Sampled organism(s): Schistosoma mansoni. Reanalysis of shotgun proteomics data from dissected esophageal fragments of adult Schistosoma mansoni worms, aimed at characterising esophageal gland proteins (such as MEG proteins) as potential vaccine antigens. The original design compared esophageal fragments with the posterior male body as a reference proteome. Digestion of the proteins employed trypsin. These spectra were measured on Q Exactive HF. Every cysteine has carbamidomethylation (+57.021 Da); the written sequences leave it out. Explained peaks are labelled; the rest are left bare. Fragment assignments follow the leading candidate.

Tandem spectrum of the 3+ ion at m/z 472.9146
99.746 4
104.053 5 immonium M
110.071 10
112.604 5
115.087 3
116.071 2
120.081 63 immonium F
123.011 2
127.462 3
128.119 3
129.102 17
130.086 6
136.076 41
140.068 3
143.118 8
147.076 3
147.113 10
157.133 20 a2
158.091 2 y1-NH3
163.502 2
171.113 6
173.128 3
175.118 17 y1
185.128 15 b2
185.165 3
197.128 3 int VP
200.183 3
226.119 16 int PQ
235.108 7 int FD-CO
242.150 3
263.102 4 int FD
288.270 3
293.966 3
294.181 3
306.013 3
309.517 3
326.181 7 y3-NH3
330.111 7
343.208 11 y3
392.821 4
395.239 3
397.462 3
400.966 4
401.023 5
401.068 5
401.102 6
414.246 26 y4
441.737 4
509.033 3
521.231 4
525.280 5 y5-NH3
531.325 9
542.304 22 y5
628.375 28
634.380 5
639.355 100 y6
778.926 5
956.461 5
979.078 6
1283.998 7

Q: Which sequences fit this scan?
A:
1) ALFDMTVPQAPAR [confident]

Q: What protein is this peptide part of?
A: Putative p30 dbc protein (G4VSY1), residues 713 to 725.

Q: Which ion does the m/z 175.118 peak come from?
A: At m/z 175.118 the ion is y1, which denotes the last residue (R), charge 1+.

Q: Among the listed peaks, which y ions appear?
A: y1, y3, y4, y5 and y6.

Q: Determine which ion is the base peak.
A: The ion observed at m/z 639.355 is y6. It represents the last 6 residues (PQAPAR), charge 1+.